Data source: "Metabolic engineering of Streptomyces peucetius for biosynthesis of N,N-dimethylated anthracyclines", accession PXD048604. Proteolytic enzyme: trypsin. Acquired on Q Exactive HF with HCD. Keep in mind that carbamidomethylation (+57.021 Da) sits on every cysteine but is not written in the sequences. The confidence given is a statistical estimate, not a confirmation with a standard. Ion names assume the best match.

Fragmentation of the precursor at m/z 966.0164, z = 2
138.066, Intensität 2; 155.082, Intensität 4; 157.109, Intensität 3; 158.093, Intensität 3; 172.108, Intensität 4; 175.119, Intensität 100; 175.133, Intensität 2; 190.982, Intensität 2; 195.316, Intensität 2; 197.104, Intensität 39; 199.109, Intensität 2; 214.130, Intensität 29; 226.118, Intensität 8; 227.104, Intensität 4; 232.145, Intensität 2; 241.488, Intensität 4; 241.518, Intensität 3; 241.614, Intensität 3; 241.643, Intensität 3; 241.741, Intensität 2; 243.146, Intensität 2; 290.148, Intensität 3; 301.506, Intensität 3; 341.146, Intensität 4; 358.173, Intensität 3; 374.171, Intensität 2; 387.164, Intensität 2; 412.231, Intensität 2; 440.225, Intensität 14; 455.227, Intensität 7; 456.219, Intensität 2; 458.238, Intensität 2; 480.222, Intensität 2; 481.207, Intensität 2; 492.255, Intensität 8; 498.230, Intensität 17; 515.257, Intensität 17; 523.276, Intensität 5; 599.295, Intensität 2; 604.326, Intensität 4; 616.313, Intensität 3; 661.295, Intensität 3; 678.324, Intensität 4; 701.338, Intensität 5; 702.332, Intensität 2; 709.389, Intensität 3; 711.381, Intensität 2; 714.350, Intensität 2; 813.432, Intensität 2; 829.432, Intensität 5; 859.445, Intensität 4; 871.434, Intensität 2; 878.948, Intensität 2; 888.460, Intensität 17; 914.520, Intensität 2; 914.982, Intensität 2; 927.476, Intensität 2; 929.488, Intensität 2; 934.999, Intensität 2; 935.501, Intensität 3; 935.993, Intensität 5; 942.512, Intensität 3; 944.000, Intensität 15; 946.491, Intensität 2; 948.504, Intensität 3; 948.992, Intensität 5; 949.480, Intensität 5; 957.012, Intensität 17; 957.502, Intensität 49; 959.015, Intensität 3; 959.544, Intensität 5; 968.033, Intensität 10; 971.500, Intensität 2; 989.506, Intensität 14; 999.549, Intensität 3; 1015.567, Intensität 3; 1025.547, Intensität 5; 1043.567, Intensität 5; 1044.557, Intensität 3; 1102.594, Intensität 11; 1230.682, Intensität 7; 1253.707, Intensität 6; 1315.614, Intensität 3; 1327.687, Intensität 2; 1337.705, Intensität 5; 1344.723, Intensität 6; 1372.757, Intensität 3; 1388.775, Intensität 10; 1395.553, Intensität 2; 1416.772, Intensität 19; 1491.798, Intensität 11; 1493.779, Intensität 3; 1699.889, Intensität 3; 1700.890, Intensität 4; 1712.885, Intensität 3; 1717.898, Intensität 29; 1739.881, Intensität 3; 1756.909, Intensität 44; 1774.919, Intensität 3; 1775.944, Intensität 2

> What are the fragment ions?
175.119: y1 +R | 290.148: y2 +D | 515.257: y4 +PQ | 678.324: y5 +Y | 888.460: y7 +PL | 989.506: y8 +T | 1102.594: y9 +L | 1230.682: y10 +K | 1344.723: y11 +N | 1491.798: y12 +F | 1717.898: y14 +PE | 859.445: y14++ | 214.130: b2 +GR | 440.225: b4 +PE | 701.338: b6 +FN | 829.432: b7 +K | 942.512: b8 +L | 1043.567: b9 +T | 1253.707: b11 +PL | 1416.772: b12 +Y | 1756.909: b15 +PQD | 878.948: b15++ | 157.109: y1-H2O | 158.093: y1-NH3 | 498.230: y4-NH3 | 661.295: y5-NH3 | 871.434: y7-NH3 | 971.500: y8-H2O | 1327.687: y11-NH3 | 1699.889: y14-H2O | 1700.890: y14-NH3 | 197.104: b2-NH3 | 1025.547: b9-H2O | 1739.881: b15-NH3 | 412.231: a4 | 914.520: a8 | 1015.567: a9 | 1388.775: a12 | 957.012: prec-H2O++ | 957.502: prec-NH3++ | 199.109: internal-TP | 226.118: internal-PQ | 227.104: internal-PE | 243.146: internal-NK | 341.146: internal-PQD | 374.171: internal-PEF | 616.313: internal-PEFNK | 714.350: internal-PLYPQD

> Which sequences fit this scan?
GRPEFNKLTPLYPQDR
Probability: 99%

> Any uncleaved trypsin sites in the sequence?
Missed cleavages: 1; C-terminal to K7.